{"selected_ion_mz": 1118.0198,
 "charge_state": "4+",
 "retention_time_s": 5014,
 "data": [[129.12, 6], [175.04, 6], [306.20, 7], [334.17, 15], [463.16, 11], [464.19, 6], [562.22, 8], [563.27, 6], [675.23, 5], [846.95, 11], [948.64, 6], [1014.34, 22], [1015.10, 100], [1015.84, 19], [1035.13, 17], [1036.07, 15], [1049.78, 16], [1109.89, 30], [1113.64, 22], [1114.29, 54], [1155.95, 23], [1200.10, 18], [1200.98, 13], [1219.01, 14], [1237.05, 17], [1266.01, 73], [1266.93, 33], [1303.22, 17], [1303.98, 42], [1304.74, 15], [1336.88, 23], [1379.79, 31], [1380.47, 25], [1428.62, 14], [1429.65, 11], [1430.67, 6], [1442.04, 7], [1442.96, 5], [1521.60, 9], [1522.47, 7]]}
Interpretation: FWEVISDEHGIDPTGSYHGDSDLQLERINVYYNEATGNK (confidence 0.90)
Formula: C197H286N52O68
Matched intensity: 40%
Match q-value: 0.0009
Source protein: Tubulin beta-2B chain (Tubb2b, Q9CWF2)
Position in protein: 20-58
Precursor neutral mass: 4468.050 Da
Peak annotations:
129.12  y1-H2O
306.20  a2
334.17  b2
463.16  b3
562.22  b4
675.23  b5
948.64  y25+++
1109.89  y30+++
1114.29  y19++
1200.10  y21++
1266.01  y34+++
1303.22  y35+++
1379.79  y37+++
1428.62  b12
1429.65  b12 13C
1521.60  y27++

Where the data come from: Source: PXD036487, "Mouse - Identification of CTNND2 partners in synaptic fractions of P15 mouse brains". This sample is of Mus musculus origin. The study seeks binding partners of the synaptic protein CTNND2 (delta-catenin) in developing synapses. Synaptic membrane fractions from postnatal day 15 mouse brains were immunoprecipitated with an anti-CTNND2 antibody or control rabbit IgG, and the bound proteins were identified by LC-MS/MS. Proteins were subjected to digestion with trypsin. How were the spectra acquired? On Orbitrap Fusion, using HCD. Fragments were measured at unit resolution, so match them within 0.5 m/z.